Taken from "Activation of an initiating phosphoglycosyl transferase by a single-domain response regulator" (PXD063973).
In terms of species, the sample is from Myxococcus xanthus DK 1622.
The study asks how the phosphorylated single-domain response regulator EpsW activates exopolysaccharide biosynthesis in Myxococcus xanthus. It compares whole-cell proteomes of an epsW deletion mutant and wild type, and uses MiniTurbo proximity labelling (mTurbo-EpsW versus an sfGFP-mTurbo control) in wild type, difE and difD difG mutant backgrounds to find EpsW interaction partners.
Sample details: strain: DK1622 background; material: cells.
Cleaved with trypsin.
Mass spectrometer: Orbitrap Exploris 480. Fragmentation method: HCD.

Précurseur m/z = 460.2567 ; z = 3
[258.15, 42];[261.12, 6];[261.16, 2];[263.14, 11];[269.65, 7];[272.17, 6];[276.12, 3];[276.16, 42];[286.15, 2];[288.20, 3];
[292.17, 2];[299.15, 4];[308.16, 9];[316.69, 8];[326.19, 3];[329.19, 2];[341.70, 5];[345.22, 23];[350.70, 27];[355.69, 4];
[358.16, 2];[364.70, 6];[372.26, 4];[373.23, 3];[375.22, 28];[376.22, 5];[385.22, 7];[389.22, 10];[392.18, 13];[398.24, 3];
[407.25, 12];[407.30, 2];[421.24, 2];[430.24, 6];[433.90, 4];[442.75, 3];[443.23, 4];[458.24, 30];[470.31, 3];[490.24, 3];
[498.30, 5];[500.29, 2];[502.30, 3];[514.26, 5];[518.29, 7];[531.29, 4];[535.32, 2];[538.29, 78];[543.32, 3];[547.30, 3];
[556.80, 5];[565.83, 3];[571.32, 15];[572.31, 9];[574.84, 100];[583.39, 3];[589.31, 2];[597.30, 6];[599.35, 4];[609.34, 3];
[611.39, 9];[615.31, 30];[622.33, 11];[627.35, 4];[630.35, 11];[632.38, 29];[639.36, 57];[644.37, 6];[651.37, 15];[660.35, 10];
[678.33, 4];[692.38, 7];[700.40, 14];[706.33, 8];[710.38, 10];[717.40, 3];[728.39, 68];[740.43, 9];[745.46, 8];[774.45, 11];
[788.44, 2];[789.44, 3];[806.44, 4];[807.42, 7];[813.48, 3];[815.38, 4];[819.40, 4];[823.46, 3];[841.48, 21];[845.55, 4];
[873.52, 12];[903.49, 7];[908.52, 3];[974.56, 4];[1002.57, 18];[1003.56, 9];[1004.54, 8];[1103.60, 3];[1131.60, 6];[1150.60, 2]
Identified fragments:
258.15	y_2-H2O
263.14	int(YV)
269.65	y_4^2
276.16	y_2
299.15	b_5-H2O^2
308.16	b_5^2
326.19	y_5^2
355.69	b_6-H2O^2
364.70	b_6^2
375.22	y_3
376.22	int(IYV)
385.22	int(LRD)
392.18	int(YVE)
421.24	b_7^2
498.30	int(LRDL)
500.29	b_4
514.26	int(ELRD)
518.29	y_8^2
538.29	y_4
565.83	y_9-H2O^2
574.84	y_9^2
597.30	b_5-H2O
615.31	b_5
630.35	y_10-H2O^2
639.36	y_10^2
651.37	y_5
700.40	a_6
710.38	b_6-H2O
728.39	b_6
813.48	a_7
823.46	b_7-H2O
841.48	b_7
1004.54	b_8
1103.60	b_9
Sequence: TELRDLIYVEK
Match confidence: very strong, 99%
Calculated monoisotopic mass: 1377.7504 Da; Precursor error: -1.5 ppm; Intensity explained: 59%; Bond coverage: 9 of 10; Source protein: Outer membrane beta-barrel domain-containing protein (MXAN_2540, Q1D9B4); Location: 219-229; Protein's organism: Myxococcus xanthus; Observed mass: 1377.748 Da; Order not shown by the fragments: E10-K11